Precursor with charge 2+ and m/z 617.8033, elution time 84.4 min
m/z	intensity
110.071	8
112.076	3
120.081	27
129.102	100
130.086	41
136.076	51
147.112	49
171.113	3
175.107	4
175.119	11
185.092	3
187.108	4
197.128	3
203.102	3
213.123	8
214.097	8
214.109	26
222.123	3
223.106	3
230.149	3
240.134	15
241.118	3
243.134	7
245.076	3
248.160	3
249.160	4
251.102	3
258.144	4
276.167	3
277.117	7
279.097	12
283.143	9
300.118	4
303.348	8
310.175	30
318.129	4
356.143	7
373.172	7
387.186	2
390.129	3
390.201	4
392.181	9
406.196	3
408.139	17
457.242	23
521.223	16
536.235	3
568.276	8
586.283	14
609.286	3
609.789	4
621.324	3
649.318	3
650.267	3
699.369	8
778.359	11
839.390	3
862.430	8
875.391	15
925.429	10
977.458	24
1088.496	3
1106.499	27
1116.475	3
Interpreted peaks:
120.081  F immonium
129.102  y1-H2O
130.086  y1-NH3
136.076  Y immonium
147.112  y1
230.149  a2
240.134  b2-H2O
241.118  b2-NH3
243.134  LE internal
245.076  ED internal
251.102  DY-CO internal
258.144  b2
277.117  EF internal
279.097  DY internal
310.175  y2
356.143  b3-NH3
373.172  b3
390.129  EDY-H2O internal
390.201  LEF internal
392.181  DYL internal
406.196  YLE internal
408.139  EDY internal
457.242  y3
521.223  EDYL internal
536.235  b4
568.276  y4-H2O
586.283  y4
609.286  parent-NH3^2
609.789  parent-NH3^2 iso1
621.324  a5
649.318  b5
699.369  y5
778.359  b6
862.430  y6
925.429  b7
977.458  y7
1088.496  b8
1106.499  y8
Peptide matches:
1) KEDYLEFYK	99%
Theoretical neutral mass: 1233.5918 Da; Error: +0.2 ppm; Intensity explained: 80%; Bond coverage: 8 of 8; Order not fixed by the main ion series: none

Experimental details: Experimental condition: organism: microbial mat metagenome (Epsilon- and Gammaproteobacteria); material: filamentous microbial biofilm; setting: shallow-water marine gas vent, about 3 m depth; extract: total protein, Laemmli buffer and urea, in-gel trypsin digest; method: label-free nanoLC-MS/MS, C18, Q Exactive HF, data-dependent acquisition. Digestion enzyme: trypsin.